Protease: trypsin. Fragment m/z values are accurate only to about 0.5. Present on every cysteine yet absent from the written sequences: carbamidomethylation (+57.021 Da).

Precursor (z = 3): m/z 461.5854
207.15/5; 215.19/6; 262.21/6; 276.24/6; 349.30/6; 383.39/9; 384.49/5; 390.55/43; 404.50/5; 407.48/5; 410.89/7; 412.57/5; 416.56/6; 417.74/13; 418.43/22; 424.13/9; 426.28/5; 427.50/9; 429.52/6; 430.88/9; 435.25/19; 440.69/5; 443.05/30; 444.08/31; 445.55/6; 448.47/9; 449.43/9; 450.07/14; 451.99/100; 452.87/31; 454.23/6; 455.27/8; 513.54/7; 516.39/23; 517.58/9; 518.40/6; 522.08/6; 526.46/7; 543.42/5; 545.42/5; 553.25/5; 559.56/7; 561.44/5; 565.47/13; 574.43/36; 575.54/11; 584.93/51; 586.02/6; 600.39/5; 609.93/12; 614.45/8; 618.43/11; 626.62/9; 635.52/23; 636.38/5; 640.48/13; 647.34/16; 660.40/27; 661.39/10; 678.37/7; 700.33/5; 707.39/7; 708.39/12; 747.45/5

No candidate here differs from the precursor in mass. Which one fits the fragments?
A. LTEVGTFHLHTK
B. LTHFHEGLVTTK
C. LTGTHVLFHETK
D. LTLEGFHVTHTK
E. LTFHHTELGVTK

B, i.e. LTHFHEGLVTTK.

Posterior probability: 99%
What each peak is:
- b2, 215.19
- y3, 349.30
- b6++, 383.39
- y10+++, 390.55
- y11+++, 424.13
- y8++, 443.05
- y4, 448.47
- y9++, 516.39
- y5, 561.44
- y10++, 584.93
- b11-H2O++, 609.93
- y6, 618.43
- y11++, 635.52